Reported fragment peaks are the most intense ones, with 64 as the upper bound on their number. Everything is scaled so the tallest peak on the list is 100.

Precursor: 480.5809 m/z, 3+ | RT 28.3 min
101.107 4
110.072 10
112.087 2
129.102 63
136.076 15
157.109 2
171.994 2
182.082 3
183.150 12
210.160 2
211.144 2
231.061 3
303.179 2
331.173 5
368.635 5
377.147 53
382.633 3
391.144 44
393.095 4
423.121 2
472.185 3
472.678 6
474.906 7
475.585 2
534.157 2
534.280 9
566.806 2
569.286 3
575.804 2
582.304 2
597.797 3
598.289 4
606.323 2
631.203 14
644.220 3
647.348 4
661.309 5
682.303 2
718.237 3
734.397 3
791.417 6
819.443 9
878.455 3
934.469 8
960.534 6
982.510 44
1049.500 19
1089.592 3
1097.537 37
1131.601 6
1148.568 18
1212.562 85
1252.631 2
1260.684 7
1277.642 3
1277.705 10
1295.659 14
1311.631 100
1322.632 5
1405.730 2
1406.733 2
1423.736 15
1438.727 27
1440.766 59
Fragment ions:
182.082: y1+ +Y
982.510: y9+
1097.537: y10+ +D
1212.562: y11+ +D
1311.631: y12+ +V
534.280: y4-NH3+
734.397: y6-NH3+
791.417: y7-NH3+
878.455: y8-NH3+
210.160: b2-H2O+
211.144: b2-NH3+
101.107: a1+
474.906: p-NH3+++
112.087: imm R-NH3
136.076: imm Y
ID: KVDDSSGSIGRRY, probability 0.90
PTMs: none; Error: +3.1 ppm; Share of listed intensity explained: 40%; Taxon: Homo sapiens

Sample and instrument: Sample: Homo sapiens. Sample details: extract: MHC class I immunoprecipitated peptides. No protease was added before measurement. Acquired on orbitrap.